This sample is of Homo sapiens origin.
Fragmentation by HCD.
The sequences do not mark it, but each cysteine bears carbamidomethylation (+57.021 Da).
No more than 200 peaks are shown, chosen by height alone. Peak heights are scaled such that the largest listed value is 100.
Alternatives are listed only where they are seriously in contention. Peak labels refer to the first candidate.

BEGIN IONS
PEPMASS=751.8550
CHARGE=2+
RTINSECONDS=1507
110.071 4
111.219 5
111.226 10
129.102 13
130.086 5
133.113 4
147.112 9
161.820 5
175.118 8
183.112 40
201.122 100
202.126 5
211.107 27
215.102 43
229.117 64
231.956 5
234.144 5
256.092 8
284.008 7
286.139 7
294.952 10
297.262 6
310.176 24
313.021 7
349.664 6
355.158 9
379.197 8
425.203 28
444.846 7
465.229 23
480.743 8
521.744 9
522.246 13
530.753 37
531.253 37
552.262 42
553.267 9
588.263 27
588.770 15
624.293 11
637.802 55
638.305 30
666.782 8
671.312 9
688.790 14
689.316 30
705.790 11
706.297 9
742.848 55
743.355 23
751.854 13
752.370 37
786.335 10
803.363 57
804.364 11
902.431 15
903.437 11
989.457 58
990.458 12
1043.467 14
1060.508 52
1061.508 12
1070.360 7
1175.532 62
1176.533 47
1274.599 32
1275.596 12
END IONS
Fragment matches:
147.112: y1 +K
234.144: y2 +S
465.229: y5 +SGS
552.262: y6 +S
689.316: y7 +H
803.363: y8 +N
902.431: y9 +V
989.457: y10 +S
1060.508: y11 +A
530.753: y11 2+
1175.532: y12 +D
588.263: y12 2+
1274.599: y13 +V
637.802: y13 2+
229.117: b2 +EV
129.102: y1-H2O
130.086: y1-NH3
671.312: y7-H2O
786.335: y8-NH3
1043.467: y11-NH3
521.744: y11-H2O 2+
522.246: y11-NH3 2+
211.107: b2-H2O
310.176: b3-H2O
425.203: b4-H2O
201.122: a2
742.848: p-H2O 2+
751.854: p 2+
215.102: internal VD
286.139: internal VDA
110.071: H immonium
202.126: a2 M+1
531.253: y11 2+ M+1
553.267: y6 M+1
588.770: y12 2+ M+1
638.305: y13 2+ M+1
743.355: p-H2O 2+ M+1
804.364: y8 M+1
903.437: y9 M+1
990.458: y10 M+1
1061.508: y11 M+1
1176.533: y12 M+1
1275.596: y13 M+1
Candidate: EVVDASVNHSSGSSK (confidence 99%)
Mods: none
Calculated monoisotopic mass: 1501.7009 Da
Cleavages seen: 11 of 14
From protein: Protein naked cuticle homolog 2 (NKD2, Q969F2)
Position in protein: 153-167
Species: Homo sapiens